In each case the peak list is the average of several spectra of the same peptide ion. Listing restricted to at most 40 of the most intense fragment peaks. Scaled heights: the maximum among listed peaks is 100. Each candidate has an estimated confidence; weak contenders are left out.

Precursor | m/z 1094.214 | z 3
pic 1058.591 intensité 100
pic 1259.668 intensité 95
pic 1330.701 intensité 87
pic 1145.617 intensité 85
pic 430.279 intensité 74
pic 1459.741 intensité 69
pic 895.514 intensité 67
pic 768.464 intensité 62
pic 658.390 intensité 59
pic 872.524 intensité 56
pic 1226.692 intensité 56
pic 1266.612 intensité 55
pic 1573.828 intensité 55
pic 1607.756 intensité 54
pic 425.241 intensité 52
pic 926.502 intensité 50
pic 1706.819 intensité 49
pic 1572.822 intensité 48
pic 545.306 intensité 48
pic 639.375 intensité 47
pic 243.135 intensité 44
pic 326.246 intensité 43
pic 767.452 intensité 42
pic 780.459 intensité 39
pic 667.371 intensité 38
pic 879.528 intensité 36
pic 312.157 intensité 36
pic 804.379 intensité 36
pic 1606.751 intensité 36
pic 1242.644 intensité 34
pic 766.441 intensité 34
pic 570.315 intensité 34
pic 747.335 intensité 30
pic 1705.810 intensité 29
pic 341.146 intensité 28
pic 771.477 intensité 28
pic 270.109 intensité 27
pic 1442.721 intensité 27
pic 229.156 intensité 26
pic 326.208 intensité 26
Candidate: IVILPHQDLC[Carbamidomethyl]PD[Phospho]GAVLEANSGETILDAALR
Assignment confidence: probable
Elemental formula: C139H231N38O49PS
Calculated monoisotopic mass: 3279.6210 Da
Bond coverage: 12 of 29
Source protein: 2Fe-2S ferredoxin (fdx, P0A9R4)
What each peak is:
430.28 y4
545.31 y5
658.39 y6
771.48 y7
872.52 y8
1058.59 y10
1145.62 y11
1259.67 y12
1330.70 y13
1459.74 y14
1572.82 y15
326.25 b3
1242.64 y12-17
1442.72 y14-17
243.14 int. LE
1573.83 y15 iso1

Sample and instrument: Sample: Escherichia coli. Dissociation method: HCD.